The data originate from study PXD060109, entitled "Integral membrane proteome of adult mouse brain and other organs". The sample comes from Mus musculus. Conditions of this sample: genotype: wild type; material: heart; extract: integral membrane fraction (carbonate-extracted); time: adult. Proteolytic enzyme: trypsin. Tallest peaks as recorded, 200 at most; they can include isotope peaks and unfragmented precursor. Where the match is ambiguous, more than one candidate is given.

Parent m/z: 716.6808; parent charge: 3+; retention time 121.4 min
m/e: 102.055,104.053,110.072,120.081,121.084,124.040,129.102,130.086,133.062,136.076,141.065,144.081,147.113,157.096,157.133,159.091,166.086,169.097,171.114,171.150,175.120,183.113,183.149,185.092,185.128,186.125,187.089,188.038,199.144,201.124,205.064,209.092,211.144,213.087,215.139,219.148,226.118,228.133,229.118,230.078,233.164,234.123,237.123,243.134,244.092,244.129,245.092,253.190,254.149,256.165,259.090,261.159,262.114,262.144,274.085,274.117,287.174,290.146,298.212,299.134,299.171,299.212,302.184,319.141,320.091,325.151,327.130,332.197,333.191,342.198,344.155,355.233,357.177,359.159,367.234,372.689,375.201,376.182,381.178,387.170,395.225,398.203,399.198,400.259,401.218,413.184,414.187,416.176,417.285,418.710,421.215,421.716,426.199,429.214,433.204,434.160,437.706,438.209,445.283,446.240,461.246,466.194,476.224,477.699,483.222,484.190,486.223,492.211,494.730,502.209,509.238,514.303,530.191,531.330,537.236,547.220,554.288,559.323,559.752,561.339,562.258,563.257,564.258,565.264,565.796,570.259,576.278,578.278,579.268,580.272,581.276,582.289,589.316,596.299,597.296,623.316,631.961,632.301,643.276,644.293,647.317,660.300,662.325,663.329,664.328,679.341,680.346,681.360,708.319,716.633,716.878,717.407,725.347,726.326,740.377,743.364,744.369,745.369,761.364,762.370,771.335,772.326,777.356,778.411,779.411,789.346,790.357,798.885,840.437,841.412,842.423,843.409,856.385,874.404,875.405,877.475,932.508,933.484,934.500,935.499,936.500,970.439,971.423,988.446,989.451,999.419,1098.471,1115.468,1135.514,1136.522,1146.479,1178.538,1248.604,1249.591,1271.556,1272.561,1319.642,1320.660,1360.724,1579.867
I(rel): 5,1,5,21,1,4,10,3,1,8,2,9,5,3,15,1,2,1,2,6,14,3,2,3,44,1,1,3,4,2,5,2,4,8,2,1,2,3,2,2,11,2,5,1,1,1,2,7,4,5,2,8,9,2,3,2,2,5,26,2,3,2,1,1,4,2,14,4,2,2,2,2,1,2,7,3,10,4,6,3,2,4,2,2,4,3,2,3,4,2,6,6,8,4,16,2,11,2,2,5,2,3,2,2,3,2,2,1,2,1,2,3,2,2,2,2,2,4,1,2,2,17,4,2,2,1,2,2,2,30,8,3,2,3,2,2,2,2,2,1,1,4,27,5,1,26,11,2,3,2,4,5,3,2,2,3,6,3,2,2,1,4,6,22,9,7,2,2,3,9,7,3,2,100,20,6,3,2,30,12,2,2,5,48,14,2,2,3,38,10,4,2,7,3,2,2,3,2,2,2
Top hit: GM[+15.9949]S[+27.9949]LNLEPDNVGVVVFGNDK
Probability correct: 70%
Alternatives: something else (confidence 30%)
Ion assignments: y1 147.113, y3 376.182, y4 433.204, y5 580.272, y6 679.341, y7 778.411, y8 877.475, y9 934.500, b2 205.064, b3 320.091, b5 547.220, b6 660.300, b7 789.346, b10 1115.468, b12 1271.556, y1-H2O 129.102, y1-NH3 130.086, y2-H2O 244.129, y3-NH3 359.159, y4-NH3 416.176, y5-H2O 562.258, y11-NH3 2+ 565.796, b2-CH4SO 141.065, b5-CH4SO 483.222, b5-NH3 530.191, b6-CH4SO 596.299, b6-NH3 643.276, b7-CH4SO 725.347, b7-H2O 771.335, internal VGV 256.165, internal VVV 298.212, internal FGN 319.141, internal PDN 327.130, internal VGVV 355.233, internal NLE 357.177, internal PDNV 426.199, internal VVVF 445.283, internal PDNVGV 582.289, imm. E 102.055, imm. M 104.053, imm. F 120.081, imm. F isotope 121.084, internal VVV isotope 299.212, y5 isotope 581.276, y6 isotope 680.346, y7 isotope 779.411, y9 isotope 935.499, y9 2nd isotope 936.500, b12 isotope 1272.561